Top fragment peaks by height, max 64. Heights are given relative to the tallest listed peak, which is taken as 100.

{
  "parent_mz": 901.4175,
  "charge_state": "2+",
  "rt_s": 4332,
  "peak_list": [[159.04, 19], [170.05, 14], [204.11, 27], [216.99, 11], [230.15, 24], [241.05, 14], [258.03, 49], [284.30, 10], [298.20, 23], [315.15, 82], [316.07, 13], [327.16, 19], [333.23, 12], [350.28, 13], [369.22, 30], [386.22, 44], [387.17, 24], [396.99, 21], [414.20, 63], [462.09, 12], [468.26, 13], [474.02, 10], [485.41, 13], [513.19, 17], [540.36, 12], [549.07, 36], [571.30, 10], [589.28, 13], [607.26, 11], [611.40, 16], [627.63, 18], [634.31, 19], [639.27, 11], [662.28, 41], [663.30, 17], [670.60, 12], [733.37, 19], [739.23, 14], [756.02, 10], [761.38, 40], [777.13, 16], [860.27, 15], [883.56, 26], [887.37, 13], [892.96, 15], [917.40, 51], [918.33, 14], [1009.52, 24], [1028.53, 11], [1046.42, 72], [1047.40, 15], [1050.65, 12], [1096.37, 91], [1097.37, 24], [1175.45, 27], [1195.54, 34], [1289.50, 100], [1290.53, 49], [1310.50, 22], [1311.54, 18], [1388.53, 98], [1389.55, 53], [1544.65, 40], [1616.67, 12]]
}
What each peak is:
y2 204.11
a3 230.15
b3-NH3 241.05
b3 258.03
b4-H2O 327.16
y11 2+ 549.07
b6-H2O or y12-H2O 2+ 589.28
b6 607.26
y7 634.31
y8 733.37
y10 1009.52
y11 1096.37
y11 isotope 1097.37
y12 1195.54
y13 1310.50
y13 isotope 1311.54
y15 1544.65
Proposed sequence: AGESFDVSFEVANTGSGK [highly likely, 90%]
Mods: none
Elemental formula: C77H116N20O30
Calculated mass: 1800.8166 Da
Share of listed intensity explained: 28%
Bonds covered: 8 of 17
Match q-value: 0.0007
From protein: S-layer domain protein (HMPREF0389_01452, D6GTL4)
Location: 312-329
Precursor neutral mass: 1800.820 Da

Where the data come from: Biological source: Filifactor alocis. Digestion was done with trypsin. Peptides were fragmented with HCD and the spectra were recorded on Orbitrap Fusion. MS2 resolution: low (0.5 m/z tolerance).